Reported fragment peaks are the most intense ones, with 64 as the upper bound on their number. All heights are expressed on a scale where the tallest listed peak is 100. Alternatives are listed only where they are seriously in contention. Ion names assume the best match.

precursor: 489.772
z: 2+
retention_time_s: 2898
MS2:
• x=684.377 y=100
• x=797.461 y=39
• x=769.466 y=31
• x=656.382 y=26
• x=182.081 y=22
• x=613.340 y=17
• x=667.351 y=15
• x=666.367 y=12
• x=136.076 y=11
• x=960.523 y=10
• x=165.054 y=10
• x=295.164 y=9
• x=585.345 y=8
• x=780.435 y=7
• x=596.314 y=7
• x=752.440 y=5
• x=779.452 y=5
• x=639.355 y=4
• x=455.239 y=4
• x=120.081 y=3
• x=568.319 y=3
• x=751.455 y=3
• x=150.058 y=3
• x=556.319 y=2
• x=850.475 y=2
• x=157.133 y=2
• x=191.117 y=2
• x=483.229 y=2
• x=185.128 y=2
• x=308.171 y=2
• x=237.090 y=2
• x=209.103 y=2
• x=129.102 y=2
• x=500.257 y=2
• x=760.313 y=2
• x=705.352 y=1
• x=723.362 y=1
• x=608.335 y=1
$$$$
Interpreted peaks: y(1) +Y 182.081 | y(2) +L 295.164 | y(8) 850.475 | b(5) 500.257 | b(6) +L 613.340 | b(7) +A 684.377 | b(8) +L 797.461 | b(5)-17 483.229 | b(6)-17 596.314 | b(7)-18 666.367 | b(7)-17 667.351 | b(8)-18 779.452 | b(8)-17 780.435 | a(6) 585.345 | a(7) 656.382 | a(8) 769.466 | int LA-28 157.133 | int LA 185.128 | imm Y 136.076
Matches:
1. QGRTGLALY (0.99)
Formula: C43H71N13O13
Monoisotopic mass: 977.5294 Da
Matched intensity: 84%
Backbone bonds with an ion: 5 of 8
Precursor neutral mass: 977.529 Da

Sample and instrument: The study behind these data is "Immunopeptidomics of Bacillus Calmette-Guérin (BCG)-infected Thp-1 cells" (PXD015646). The study looks for mycobacterial peptides presented by HLA molecules on THP-1 macrophages infected with BCG, to find new tuberculosis vaccine antigens. HLA class I (W6/32) peptides were eluted from infected cells under several conditions (live or heat-killed BCG, with or without IFN-gamma plus anti-IL10, harvested at 1 or 7 days). Each sample was split into two HPLC fraction pools. No protease was added before measurement. The mass spectrometer was Orbitrap Fusion Lumos.